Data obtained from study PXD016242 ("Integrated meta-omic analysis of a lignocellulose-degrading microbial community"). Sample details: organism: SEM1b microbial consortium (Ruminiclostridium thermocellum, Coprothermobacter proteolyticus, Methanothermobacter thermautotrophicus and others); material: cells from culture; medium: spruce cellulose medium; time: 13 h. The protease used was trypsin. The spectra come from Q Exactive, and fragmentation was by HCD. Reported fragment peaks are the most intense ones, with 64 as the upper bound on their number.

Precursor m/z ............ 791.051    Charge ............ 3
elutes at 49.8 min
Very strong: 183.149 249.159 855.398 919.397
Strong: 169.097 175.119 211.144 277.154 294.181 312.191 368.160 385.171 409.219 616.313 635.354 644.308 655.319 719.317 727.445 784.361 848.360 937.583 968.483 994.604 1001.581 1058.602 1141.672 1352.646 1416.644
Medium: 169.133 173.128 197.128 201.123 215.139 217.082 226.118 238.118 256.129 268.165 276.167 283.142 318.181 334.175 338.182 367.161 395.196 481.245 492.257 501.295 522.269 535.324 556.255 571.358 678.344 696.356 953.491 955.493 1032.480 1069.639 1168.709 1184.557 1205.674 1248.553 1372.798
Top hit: LYFGYPITPASEIAEYM[+15.9949]AYR
Posterior probability: 99%
Alternative assignments: -
Elemental formula: C112H159N23O32S; Share of listed intensity explained: 57%; Protein match: Ketoisovalerate oxidoreductase subunit VorB (VOR) (2-oxoisovalerate oxidoreductase beta chain) (2-oxoisovalerate ferredoxinreductase subunit beta) (COPRO5265_0785, B5Y8N5); Species: Coprothermobacter proteolyticus; Observed mass: 2370.131 Da; Residues the ladder does not order: L1-Y2, F3-G4, P6-T8, P9-A10, S11-E12
Interpreted peaks: y1 at 175.119; internal PAS-H2O at 238.118; a2 at 249.159; internal PAS at 256.129; b2 at 277.154; internal PIT-H2O at 294.181; internal PIT at 312.191; y2 at 338.182; internal YFG at 368.160; internal PASE at 385.171; y3 at 409.219; b4 at 481.245; y4-CH4SO at 492.257; y4 at 556.255; a5 at 616.313; b5 at 644.308; y5-CH4SO at 655.319; y5 at 719.317; y6-CH4SO at 784.361; y6 at 848.360; y7-CH4SO at 855.398; y7 at 919.397; b8 at 955.493; y8-CH4SO at 968.483; y8 at 1032.480; y10-CH4SO at 1184.557; y10 at 1248.553; y12-CH4SO at 1352.646; y12 at 1416.644